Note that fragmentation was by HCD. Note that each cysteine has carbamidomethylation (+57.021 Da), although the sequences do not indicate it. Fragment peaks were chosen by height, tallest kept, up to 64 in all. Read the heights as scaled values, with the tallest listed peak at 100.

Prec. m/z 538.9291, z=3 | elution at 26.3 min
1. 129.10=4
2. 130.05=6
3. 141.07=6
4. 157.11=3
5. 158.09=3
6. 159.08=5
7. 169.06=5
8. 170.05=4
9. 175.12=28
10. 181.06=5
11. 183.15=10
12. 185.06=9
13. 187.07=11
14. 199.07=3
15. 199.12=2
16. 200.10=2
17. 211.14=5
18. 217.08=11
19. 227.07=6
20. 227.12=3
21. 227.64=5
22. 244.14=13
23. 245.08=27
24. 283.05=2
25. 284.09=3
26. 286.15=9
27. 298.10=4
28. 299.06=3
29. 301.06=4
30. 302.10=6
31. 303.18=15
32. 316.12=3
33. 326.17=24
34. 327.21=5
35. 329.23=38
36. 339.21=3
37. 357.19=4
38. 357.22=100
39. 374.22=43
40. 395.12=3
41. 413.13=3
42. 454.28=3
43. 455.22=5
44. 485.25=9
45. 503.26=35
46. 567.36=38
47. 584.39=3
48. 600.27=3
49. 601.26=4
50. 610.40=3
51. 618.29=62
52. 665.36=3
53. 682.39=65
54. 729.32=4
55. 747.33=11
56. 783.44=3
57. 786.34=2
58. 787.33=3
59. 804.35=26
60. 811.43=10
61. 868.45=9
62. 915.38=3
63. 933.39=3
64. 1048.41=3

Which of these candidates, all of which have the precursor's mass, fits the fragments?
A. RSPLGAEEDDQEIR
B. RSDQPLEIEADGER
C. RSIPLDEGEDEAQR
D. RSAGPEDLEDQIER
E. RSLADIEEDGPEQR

Answer: C, RSIPLDEGEDEAQR.

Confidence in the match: confident, 99%
Peak labels: y1 = 175.12 | y2 = 303.18 | y3 = 374.22 | y4 = 503.26 | y5 = 618.29 | y6 = 747.33 | y7 = 804.35 | y8 = 933.39 | y9 = 1048.41 | b2 = 244.14 | b3 = 357.22 | b4 = 454.28 | b4++ = 227.64 | b5 = 567.36 | b6 = 682.39 | b7 = 811.43 | b8 = 868.45 | y1-H2O = 157.11 | y1-NH3 = 158.09 | y2-NH3 = 286.15 | y3-NH3 = 357.19 | y4-H2O = 485.25 | y5-H2O = 600.27 | y5-NH3 = 601.26 | y6-H2O = 729.32 | y7-H2O = 786.34 | y7-NH3 = 787.33 | y8-H2O = 915.38 | b2-NH3 = 227.12 | b3-H2O = 339.21 | b6-NH3 = 665.36 | a3 = 329.23 | a7 = 783.44 | internal-EG-CO = 159.08 | internal-EG-H2O = 169.06 | internal-IP-CO = 183.15 | internal-EG = 187.07 | internal-AQ = 200.10 | internal-IP = 211.14 | internal-DE-CO = 217.08 | internal-DE-H2O = 227.07 | internal-DE = 245.08 | internal-DEG-H2O = 284.09 | internal-EGE-H2O = 298.10 | internal-DEG = 302.10 | internal-EGE = 316.12 | internal-PLD = 326.17 | internal-PLDE = 455.22